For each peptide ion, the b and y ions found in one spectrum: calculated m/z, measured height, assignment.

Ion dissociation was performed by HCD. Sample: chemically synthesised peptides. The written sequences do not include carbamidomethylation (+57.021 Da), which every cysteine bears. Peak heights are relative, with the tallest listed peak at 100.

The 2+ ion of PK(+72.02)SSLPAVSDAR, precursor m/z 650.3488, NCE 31
(175.119,22) y1 / (246.156,47) y2 / (298.176,49) b2
(358.190,1) y7++ / (361.183,2) y3 / (377.211,1) b7++
(385.208,24) b3 / (426.745,1) b8++ / (448.215,7) y4
(458.248,1) y9++ / (470.261,3) b9++ / (472.240,12) b4
(547.283,3) y5 / (585.324,11) b5 / (601.822,4) y11++
(618.321,3) y6 / (715.373,100) y7 / (753.414,2) b7
(828.457,13) y8 / (852.483,1) b8 / (915.489,19) y9
(1002.521,88) y10 / (1054.542,6) b10 / (1202.638,16) y11

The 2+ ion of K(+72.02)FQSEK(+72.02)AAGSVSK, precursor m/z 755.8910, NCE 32
(147.113,18) y1 / (234.145,58) y2 / (333.213,19) y3
(348.192,84) b2 / (410.232,1) y8++ / (420.245,12) y4
(446.724,2) b6++ / (474.753,1) y9++ / (476.250,54) b3
(477.267,61) y5 / (482.243,7) b7++ / (517.761,1) b8++
(548.304,61) y6 / (563.282,3) b4 / (582.299,4) y11++
(619.341,60) y7 / (639.322,1) b11++ / (655.833,1) y12++
(682.838,1) b12++ / (692.325,16) b5 / (819.457,40) y8
(892.441,2) b6 / (948.500,35) y9 / (963.478,6) b7
(1034.515,5) b8 / (1035.532,100) y10 / (1163.590,67) y11
(1178.569,1) b10 / (1277.637,1) b11 / (1310.659,25) y12
(1364.669,1) b12

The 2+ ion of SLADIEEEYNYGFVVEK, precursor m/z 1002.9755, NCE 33
(147.113,15) y1 / (201.123,100) b2 / (272.160,21) b3
(276.155,20) y2 / (375.224,27) y3 / (387.187,51) b4
(474.292,19) y4 / (500.271,6) b5 / (621.361,9) y5
(629.314,3) b6 / (678.382,28) y6 / (758.357,6) b7
(841.445,16) y7 / (955.488,17) y8 / (1118.552,16) y9
(1247.594,11) y10 / (1376.637,13) y11 / (1505.679,12) y12
(1733.791,3) y14

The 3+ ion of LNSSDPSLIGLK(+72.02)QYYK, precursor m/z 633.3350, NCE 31
(147.113,73) y1 / (228.134,39) b2 / (301.153,35) y4++
(310.176,27) y2 / (315.166,8) b3 / (401.211,17) y5++
(457.753,13) y6++ / (473.239,20) y3 / (486.263,2) y7++
(517.225,26) b5 / (542.805,13) y8++ / (601.298,23) y4
(748.903,6) y12++ / (801.414,53) y5 / (814.394,52) b8
(876.446,4) b15++ / (914.498,12) y6 / (927.478,1) b9
(971.520,100) y7 / (1084.604,15) y8 / (1097.584,1) b11
(1284.720,3) y10

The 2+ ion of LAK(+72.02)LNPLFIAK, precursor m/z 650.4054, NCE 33
(147.113,4) y1 / (185.128,1) b2 / (218.150,2) y2
(296.197,1) y5++ / (331.234,1) y3 / (385.245,8) b3
(485.292,3) b8++ / (498.329,1) b4 / (593.863,2) y10++
(612.372,9) b5 / (688.439,100) y6 / (969.577,12) b8
(1186.719,12) y10

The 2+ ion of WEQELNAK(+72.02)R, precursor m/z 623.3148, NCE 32
(175.119,100) y1 / (280.661,6) y4++ / (316.129,45) b2
(375.235,5) y2 / (444.188,11) b3 / (446.272,15) y3
(465.754,3) y7++ / (560.315,33) y4 / (573.230,11) b4
(673.399,42) y5 / (686.314,3) b5 / (802.442,46) y6
(930.500,67) y7 / (1059.543,21) y8

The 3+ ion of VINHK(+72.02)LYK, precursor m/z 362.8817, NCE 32
(147.113,44) y1 / (213.160,9) b2 / (232.634,2) b4++
(310.176,25) y2 / (332.692,1) b5++ / (380.721,41) y5++
(423.260,13) y3 / (437.743,100) y6++ / (464.262,1) b4
(494.285,86) y7++ / (623.376,31) y4 / (664.378,2) b5
(760.435,32) y5 / (777.462,1) b6 / (874.478,15) y6

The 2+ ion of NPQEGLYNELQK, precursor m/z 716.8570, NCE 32
(147.113,50) y1 / (212.103,39) b2 / (275.171,42) y2
(340.162,47) b3 / (388.255,37) y3 / (397.706,1) y6++
(469.204,18) b4 / (517.298,21) y4 / (526.226,9) b5
(611.309,13) y10++ / (631.341,52) y5 / (639.310,13) b6
(659.836,68) y11++ / (794.404,75) y6 / (802.373,10) b7
(907.488,20) y7 / (916.416,4) b8 / (964.510,100) y8
(1045.458,7) b9 / (1093.552,92) y9 / (1158.543,4) b10
(1221.611,23) y10 / (1286.601,2) b11 / (1318.664,3) y11

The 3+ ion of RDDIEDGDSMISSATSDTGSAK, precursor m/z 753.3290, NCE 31
(147.113,57) y1 / (194.085,5) b3++ / (272.135,25) b2
(305.182,10) y3 / (362.203,7) y4 / (372.662,2) b6++
(387.162,38) b3 / (401.172,9) b7++ / (463.251,16) y5
(500.246,7) b4 / (502.202,7) b9++ / (567.722,3) b10++
(578.278,2) y6 / (628.295,27) y13++ / (629.289,24) b5
(665.310,48) y7 / (667.780,1) b12++ / (766.358,96) y8
(801.337,3) b7 / (837.395,29) y9 / (916.364,34) b8
(924.427,31) y10 / (1003.396,100) b9 / (1124.543,22) y12
(1134.437,78) b10

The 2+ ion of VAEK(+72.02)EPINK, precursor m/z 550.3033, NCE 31
(147.113,29) y1 / (171.113,64) b2 / (261.156,48) y2
(300.155,9) b3 / (374.240,3) y3 / (400.729,11) y6++
(471.293,100) y4 / (500.271,5) b4 / (500.769,14) y8++
(600.335,15) y5 / (629.314,1) b5 / (726.367,8) b6
(800.451,37) y6 / (839.451,2) b7 / (929.494,41) y7
(953.494,2) b8 / (1000.531,28) y8

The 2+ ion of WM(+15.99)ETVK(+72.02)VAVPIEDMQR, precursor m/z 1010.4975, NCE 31
(175.119,57) y1 / (303.178,8) y2 / (334.122,30) b2
(434.218,19) y3 / (463.165,19) b3 / (517.255,6) b8++
(549.245,3) y4 / (564.212,24) b4 / (663.281,30) b5
(671.857,4) b11++ / (791.372,3) y6 / (793.892,2) b13++
(859.412,2) b14++ / (863.397,24) b6 / (888.424,100) y7
(917.458,16) y15++ / (923.442,5) b15++ / (987.493,34) y8
(1033.502,11) b8 / (1058.530,68) y9 / (1157.598,28) y10
(1342.708,12) b11 / (1357.714,20) y11 / (1456.783,2) y12
(1471.750,2) b12 / (1686.873,4) y14 / (1833.908,3) y15

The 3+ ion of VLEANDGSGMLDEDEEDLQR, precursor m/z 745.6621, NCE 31
(175.119,100) y1 / (213.160,32) b2 / (266.148,6) y4++
(303.178,27) y2 / (342.202,27) b3 / (413.239,5) b4
(416.262,42) y3 / (527.282,5) b5 / (531.289,36) y4
(631.281,11) y10++ / (660.331,51) y5 / (699.331,11) b7
(789.374,36) y6 / (843.384,21) b9 / (904.401,33) y7
(974.425,35) b10 / (1033.443,21) y8 / (1068.455,4) y19++
(1148.470,42) y9 / (1202.536,4) b12 / (1261.554,19) y10
(1392.595,2) y11